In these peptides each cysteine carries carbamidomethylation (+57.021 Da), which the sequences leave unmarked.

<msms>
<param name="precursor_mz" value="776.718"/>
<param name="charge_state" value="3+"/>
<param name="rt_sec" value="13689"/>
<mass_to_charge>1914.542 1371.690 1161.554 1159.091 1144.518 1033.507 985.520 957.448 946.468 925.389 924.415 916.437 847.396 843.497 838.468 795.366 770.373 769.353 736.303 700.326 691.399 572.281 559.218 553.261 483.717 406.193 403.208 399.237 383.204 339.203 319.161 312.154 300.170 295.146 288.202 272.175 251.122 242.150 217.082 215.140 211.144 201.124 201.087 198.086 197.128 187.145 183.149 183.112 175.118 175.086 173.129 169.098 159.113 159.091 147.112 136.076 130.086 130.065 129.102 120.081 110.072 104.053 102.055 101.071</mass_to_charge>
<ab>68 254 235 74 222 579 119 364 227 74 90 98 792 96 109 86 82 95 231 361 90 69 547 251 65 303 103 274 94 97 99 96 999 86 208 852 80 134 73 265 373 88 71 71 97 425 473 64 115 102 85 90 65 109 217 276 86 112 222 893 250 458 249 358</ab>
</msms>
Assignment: WLVPATCEPIQSVFFFSGDK
Certainty: secure
Other candidates: n/a
PTMs: only the fixed ones
Matched intensity: 68%
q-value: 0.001
Protein's organism: Homo sapiens
Order taken from the database: W1-L2, P4-E8, P9-I10, G18-D19
Explained peaks:
  147.112 y1
  319.161 y3
  406.193 y4
  553.261 y5
  700.326 y6
  847.396 y7
  946.468 y8
  1033.507 y9
  1161.554 y10
  1371.690 y12
  300.170 b2
  399.237 b3
  957.448 b8
  129.102 y1-H2O
  130.086 y1-NH3
  1144.518 y10-NH3
  572.281 y10-H2O^2+
  272.175 a2
  169.098 internal PA
  183.149 internal PI-CO
  197.128 internal VP
  211.144 internal PI
  242.150 internal IQ
  339.203 internal PIQ
  559.218 internal PATCE
  101.071 Q immonium
  102.055 E immonium
  120.081 F immonium
  159.091 W immonium

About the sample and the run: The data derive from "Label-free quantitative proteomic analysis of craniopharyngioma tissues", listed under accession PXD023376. The sample analysed here came from Homo sapiens. Sample details: material: tumor tissue; clinical group: adamantinomatous craniopharyngioma. enzyme=trypsin. The peptide ions were fragmented by HCD; the mass spectrometer was Q Exactive Plus.